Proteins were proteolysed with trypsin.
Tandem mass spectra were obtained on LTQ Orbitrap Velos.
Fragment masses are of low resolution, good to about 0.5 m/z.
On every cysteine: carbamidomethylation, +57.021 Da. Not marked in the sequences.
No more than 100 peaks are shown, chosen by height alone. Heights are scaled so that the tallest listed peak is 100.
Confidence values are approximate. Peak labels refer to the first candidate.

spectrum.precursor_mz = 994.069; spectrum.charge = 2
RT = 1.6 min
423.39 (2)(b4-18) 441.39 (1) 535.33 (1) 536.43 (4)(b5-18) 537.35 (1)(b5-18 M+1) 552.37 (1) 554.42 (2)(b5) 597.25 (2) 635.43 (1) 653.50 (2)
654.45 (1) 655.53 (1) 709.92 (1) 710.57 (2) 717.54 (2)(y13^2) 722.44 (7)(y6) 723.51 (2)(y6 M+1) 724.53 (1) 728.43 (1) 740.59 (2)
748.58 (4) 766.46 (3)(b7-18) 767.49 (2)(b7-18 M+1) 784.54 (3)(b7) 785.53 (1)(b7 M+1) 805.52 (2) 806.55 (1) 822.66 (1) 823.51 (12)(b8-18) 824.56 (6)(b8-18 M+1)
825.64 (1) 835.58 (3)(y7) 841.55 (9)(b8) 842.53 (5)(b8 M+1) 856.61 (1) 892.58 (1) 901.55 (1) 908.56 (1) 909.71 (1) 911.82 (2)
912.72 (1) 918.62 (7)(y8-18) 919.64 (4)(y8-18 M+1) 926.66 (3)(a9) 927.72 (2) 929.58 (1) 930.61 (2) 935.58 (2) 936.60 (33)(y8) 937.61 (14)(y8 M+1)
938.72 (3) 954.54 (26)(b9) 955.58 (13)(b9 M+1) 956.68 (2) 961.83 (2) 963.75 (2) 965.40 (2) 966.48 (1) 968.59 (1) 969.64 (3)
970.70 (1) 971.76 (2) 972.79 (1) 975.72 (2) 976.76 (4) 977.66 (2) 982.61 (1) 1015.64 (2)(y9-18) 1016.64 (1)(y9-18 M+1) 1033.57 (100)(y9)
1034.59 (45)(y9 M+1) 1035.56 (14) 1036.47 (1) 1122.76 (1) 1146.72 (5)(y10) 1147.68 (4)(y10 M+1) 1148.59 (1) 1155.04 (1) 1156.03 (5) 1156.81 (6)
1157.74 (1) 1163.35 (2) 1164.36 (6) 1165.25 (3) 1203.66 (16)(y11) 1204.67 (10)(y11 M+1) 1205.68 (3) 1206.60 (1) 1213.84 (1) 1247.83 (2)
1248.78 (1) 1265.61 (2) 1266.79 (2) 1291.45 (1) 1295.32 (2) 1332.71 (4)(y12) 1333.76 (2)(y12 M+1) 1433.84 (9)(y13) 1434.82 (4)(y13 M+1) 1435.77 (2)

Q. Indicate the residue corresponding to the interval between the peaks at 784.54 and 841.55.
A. The residue mass of glycine (G) is 57.02, which matches the gap of 57.01.

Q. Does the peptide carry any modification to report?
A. Yes, it is modified: oxidation on M14.

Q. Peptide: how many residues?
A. The peptide has 18 residues.

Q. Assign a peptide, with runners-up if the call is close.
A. LIITITEGIPTLDM[Oxidation]LTVK
ID confidence: secure, 99%
Alternative assignments: none close

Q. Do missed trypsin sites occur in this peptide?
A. No missed sites.